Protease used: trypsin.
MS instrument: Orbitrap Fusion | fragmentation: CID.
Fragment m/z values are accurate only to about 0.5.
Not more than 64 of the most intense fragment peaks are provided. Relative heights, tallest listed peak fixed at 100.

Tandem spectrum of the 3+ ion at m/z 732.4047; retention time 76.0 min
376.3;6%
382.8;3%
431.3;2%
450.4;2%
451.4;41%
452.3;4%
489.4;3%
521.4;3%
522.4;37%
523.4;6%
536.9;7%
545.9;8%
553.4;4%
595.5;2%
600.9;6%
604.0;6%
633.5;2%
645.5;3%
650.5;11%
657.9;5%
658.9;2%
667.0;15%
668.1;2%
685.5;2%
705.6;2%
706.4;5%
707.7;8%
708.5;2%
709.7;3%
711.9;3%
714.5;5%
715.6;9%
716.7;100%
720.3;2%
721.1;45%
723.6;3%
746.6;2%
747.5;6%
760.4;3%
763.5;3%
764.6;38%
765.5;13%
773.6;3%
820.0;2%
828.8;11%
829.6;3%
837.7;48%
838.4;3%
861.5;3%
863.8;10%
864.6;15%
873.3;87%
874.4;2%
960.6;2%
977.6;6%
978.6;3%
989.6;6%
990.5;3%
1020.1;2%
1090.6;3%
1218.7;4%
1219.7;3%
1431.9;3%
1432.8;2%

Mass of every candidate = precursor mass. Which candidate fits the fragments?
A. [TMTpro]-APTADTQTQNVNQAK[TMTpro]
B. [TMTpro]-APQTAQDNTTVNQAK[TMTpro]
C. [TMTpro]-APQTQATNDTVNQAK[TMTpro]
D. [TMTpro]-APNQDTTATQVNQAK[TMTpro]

Best fit: A

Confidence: 0.99
Annotated peaks:
ion	m/z
b11 2+	716.7
b14 2+	873.3
b13 2+	837.7
y1	451.4
y4	764.6
y2	522.4
b10 2+	667.0
y4 isotope	765.5
b13-H2O 2+ or b13-NH3 2+	828.8
y3	650.5
b14-H2O 2+ or y5	863.8
b11-H2O 2+	707.7
b8 2+	545.9
b8-H2O 2+	536.9
y2 isotope	523.4
b1	376.3
b9-H2O 2+	600.9
b7	989.6
y4-NH3	747.5
y6	977.6
y8 2+	604.0
b10-H2O 2+	657.9
y7 2+	553.4
y1 isotope	452.3
b9	1218.7
b9 isotope	1219.7
y4 2+	382.8
b5	760.4
b8	1090.6
b7 isotope	990.5
y6 2+	489.4
b6	861.5
y6 isotope	978.6
b4	645.5
b12 2+	773.6
y4-H2O	746.6